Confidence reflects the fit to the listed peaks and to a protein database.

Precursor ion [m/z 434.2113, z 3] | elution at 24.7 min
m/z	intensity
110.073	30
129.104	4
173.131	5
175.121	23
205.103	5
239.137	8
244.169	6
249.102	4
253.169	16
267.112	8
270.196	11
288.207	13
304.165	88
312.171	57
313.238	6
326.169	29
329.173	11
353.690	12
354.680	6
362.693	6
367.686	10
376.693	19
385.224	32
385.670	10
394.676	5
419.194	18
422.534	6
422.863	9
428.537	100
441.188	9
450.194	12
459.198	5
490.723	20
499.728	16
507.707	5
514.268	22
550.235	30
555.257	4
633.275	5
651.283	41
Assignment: LRNEHTMDER - confident
PTMs: none | Bond coverage: 8 of 9 | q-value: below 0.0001 | Protein: Small ribosomal subunit protein uS7 (rpsG, A0AB35G099) | Residues: 110-119 | Protein's organism: Leuconostoc gelidum | Observed mass: 1299.612 Da
Peak identities: 110.07 Imm-H, 175.12 y1, 249.10 internal EH-H2O, 253.17 b2-NH3, 267.11 internal EH, 270.20 b2, 304.17 y2, 367.69 b6-NH3²⁺, 385.67 y6-H2O²⁺, 394.68 y6²⁺, 419.19 y3, 428.54 p-NH3³⁺, 450.19 y7-H2O²⁺, 459.20 y7²⁺, 490.72 b8-NH3²⁺, 507.71 y8-NH3²⁺, 550.24 y4, 633.28 y5-H2O, 651.28 y5

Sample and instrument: Experimental condition: material: bacterial cells; medium: meat simulation medium; time: exponential growth phase. Proteins were proteolysed with trypsin. For these measurements the instrument was Q Exactive HF-X and fragmentation was done by HCD.